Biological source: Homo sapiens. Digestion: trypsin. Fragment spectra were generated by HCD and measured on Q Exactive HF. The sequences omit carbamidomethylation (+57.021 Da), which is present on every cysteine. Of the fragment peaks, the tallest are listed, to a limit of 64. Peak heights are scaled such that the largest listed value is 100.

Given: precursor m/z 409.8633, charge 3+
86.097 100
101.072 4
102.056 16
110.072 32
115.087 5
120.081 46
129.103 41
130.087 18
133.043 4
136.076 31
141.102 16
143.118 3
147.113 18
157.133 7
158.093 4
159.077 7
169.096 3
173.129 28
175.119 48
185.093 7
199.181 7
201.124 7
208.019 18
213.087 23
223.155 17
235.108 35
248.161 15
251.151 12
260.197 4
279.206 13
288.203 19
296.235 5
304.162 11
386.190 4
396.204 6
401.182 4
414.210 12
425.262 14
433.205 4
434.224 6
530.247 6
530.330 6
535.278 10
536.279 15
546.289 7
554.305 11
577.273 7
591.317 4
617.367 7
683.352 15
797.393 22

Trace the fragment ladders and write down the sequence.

Precursor m/z 409.8633 at 3+ works out to 1226.568 Da neutral mass.

y ladder, read from the C-terminal end, beginning with water plus a proton (19.018):
y1 175.119: +156.101 = R
y2 288.203: +113.084 = L/I
y3 425.262: +137.059 = H
y4 554.305: +129.043 = E
y5 683.352: +129.047 = E
y6 797.393: +114.041 = N
Spacing between the final y ion and MH+: 430.18 = residues not identified by this step

So far the sequence reads [430.18]NEEHLR, with masses in place of the unread parts. Any L could be I.

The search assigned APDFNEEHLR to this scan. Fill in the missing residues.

Gap 430.18 -> APDF (430.185)
Total: 1226.568 Da calculated, 1226.568 Da from the precursor.

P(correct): 99%
Explained peaks: imm(L/I) 86.097; imm(E) 102.056; imm(H) 110.072; imm(F) 120.081; a2 141.102; y1-NH3 158.093; b2 169.096; y1 175.119; int(PD-CO) 185.093; int(PD) 213.087; int(HL-CO) 223.155; int(HL) 251.151; y2 288.203; y3 425.262; y8 2+ 530.247; y4 554.305; y5 683.352; y6 797.393